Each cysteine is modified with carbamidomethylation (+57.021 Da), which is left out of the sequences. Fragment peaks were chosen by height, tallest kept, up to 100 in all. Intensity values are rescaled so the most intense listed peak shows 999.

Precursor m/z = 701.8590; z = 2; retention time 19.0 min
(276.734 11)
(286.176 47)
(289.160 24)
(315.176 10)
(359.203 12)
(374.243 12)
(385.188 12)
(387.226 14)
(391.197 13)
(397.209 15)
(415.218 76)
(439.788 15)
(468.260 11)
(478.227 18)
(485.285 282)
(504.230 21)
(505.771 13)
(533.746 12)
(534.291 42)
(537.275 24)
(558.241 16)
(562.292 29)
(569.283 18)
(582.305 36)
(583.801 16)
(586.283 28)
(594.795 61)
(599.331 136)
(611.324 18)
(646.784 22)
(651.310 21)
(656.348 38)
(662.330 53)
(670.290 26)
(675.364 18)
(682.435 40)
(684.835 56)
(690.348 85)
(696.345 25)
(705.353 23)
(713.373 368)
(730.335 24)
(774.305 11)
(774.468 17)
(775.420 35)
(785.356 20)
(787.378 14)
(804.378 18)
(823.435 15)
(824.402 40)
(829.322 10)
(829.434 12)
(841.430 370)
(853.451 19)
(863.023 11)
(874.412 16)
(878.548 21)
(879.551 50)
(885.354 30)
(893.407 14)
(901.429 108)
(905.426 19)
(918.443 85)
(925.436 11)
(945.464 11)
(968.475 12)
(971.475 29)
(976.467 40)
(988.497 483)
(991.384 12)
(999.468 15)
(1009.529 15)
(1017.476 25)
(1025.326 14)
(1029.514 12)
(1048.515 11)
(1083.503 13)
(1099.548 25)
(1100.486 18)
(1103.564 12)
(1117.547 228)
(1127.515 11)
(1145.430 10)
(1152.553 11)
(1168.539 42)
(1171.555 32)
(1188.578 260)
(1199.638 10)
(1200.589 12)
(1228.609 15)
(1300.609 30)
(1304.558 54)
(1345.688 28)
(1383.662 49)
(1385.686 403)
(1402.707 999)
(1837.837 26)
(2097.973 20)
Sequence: TLAEFQNNPVNR
Match confidence: 0.99
Error: +2.4 ppm; Intensity explained: 67%; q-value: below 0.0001; Precursor neutral mass: 1401.703 Da
Fragment annotation: 286.176 b3 | 289.160 y2 | 387.226 a4 | 397.209 b4-18 | 415.218 b4 | 468.260 y4-17 | 485.285 y4 | 534.291 a5 | 562.292 b5 | 582.305 y5-17 | 586.283 y10-17^2 | 594.795 y10^2 | 599.331 y5 | 690.348 b6 | 696.345 y6-17 | 713.373 y6 | 804.378 b7 | 824.402 y7-17 | 841.430 y7 | 918.443 b8 | 971.475 y8-17 | 988.497 y8 | 1099.548 y9-18 | 1117.547 y9 | 1171.555 y10-17 | 1188.578 y10 | 1228.609 b11 | 1402.707 prec

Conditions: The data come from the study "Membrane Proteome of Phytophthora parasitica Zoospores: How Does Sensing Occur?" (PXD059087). Material from Phytophthora nicotianae was analysed. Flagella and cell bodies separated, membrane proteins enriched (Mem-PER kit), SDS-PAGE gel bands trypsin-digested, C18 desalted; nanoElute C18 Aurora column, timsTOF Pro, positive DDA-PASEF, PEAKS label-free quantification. Recorded for this sample: material: zoospore flagella membrane fraction; time: zoospore stage; medium: V8 liquid medium, then 2% water agar for 7 days, zoospores released in water; extract: membrane-enriched (Mem-PER), SDS-PAGE gel band in-gel tryptic digest. Digestion enzyme: trypsin. MS/MS acquired on timsTOF Pro.